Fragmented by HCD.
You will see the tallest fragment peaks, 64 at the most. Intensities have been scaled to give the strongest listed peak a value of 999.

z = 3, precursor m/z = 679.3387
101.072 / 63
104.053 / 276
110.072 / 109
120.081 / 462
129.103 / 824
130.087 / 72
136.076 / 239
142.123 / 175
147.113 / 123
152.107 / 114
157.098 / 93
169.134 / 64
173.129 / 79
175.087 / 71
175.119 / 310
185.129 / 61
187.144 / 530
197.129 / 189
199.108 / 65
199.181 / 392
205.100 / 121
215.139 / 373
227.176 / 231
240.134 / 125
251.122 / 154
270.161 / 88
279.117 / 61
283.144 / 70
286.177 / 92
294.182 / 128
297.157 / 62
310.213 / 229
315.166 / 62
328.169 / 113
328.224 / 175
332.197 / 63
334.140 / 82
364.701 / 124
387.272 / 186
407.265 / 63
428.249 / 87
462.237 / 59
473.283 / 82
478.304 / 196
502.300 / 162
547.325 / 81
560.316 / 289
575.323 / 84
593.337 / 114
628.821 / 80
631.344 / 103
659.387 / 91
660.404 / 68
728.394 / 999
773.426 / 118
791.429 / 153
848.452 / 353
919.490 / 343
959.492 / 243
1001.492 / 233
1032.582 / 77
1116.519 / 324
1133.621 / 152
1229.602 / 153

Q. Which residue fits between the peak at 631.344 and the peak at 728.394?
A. The distance between the peaks is 97.050, which fits the residue mass of proline (P), 97.053.

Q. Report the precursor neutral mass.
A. 2034.994 Da, obtained as 3 × (m/z − 1.00728).

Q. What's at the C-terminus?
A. That is arginine (R).

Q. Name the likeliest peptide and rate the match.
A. LTMFGEKLN(+0.98)GTDPEDVIR
Estimated confidence: 0.99

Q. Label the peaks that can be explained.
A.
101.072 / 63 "?"
104.053 / 276 "imm. M"
110.072 / 109 "?"
120.081 / 462 "imm. F"
129.103 / 824 "?"
130.087 / 72 "?"
136.076 / 239 "?"
142.123 / 175 "?"
147.113 / 123 "?"
152.107 / 114 "?"
157.098 / 93 "?"
169.134 / 64 "?"
173.129 / 79 "?"
175.087 / 71 "?"
175.119 / 310 "y(1)"
185.129 / 61 "?"
187.144 / 530 "a(2)"
197.129 / 189 "b(2)-H2O"
199.108 / 65 "?"
199.181 / 392 "?"
205.100 / 121 "?"
215.139 / 373 "b(2)"
227.176 / 231 "?"
240.134 / 125 "?"
251.122 / 154 "?"
270.161 / 88 "?"
279.117 / 61 "?"
283.144 / 70 "?"
286.177 / 92 "?"
294.182 / 128 "?"
297.157 / 62 "int(GEK-H2O)"
310.213 / 229 "?"
315.166 / 62 "int(GEK)"
328.169 / 113 "b(3)-H2O"
328.224 / 175 "?"
332.197 / 63 "?"
334.140 / 82 "int(FGE)"
364.701 / 124 "y(6)++"
387.272 / 186 "y(3)"
407.265 / 63 "?"
428.249 / 87 "int(GEKL)"
462.237 / 59 "int(FGEK)"
473.283 / 82 "?"
478.304 / 196 "?"
502.300 / 162 "y(4)"
547.325 / 81 "?"
560.316 / 289 "?"
575.323 / 84 "?"
593.337 / 114 "?"
628.821 / 80 "?"
631.344 / 103 "y(5)"
659.387 / 91 "?"
660.404 / 68 "?"
728.394 / 999 "y(6)"
773.426 / 118 "?"
791.429 / 153 "?"
848.452 / 353 "?"
919.490 / 343 "?"
959.492 / 243 "?"
1001.492 / 233 "y(9)"
1032.582 / 77 "?"
1116.519 / 324 "y(10)"
1133.621 / 152 "?"
1229.602 / 153 "y(11)"

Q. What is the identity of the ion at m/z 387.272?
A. m/z 387.272 = y(3); the last 3 residues (VIR), charge 1+.

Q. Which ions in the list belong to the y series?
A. y1, y3, y4, y5, y6, y9, y10 and y11.

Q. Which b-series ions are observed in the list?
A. b2.